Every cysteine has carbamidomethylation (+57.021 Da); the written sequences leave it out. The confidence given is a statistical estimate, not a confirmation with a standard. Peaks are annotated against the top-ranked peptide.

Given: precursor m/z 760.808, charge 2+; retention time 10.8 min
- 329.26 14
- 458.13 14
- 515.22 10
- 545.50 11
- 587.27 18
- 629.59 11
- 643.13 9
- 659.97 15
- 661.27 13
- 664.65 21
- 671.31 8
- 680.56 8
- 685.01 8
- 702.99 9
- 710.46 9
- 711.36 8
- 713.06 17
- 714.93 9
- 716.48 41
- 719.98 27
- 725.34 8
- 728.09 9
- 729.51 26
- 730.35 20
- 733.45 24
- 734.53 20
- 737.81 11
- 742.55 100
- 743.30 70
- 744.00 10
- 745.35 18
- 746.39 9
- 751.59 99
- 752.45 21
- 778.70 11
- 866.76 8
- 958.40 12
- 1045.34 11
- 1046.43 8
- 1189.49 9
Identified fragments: 751.59 is precursor-H2O²⁺, 716.48 is y6, 587.27 is y5, 659.97 is y12²⁺, 329.26 is y3, 458.13 is y4 or b5-H2O, 958.40 is y8, 1045.34 is y9 or b10-H2O, 1189.49 is y11
Candidates:
#1 SDEGSSNQEEEGPR [99%]
Calculated monoisotopic mass: 1519.6023 Da; Explained intensity: 30%; Measured neutral mass: 1519.601 Da; Residues the ladder does not order: S1-D2, G4-S6, N7-Q8, G12-R14

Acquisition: Experimental condition: run type: standard; material: synthetic tryptic peptide pool. Note that the data were acquired on Orbitrap Fusion ETD with CID fragmentation. Fragment m/z values are accurate only to about 0.5. The peptides are synthetic standards.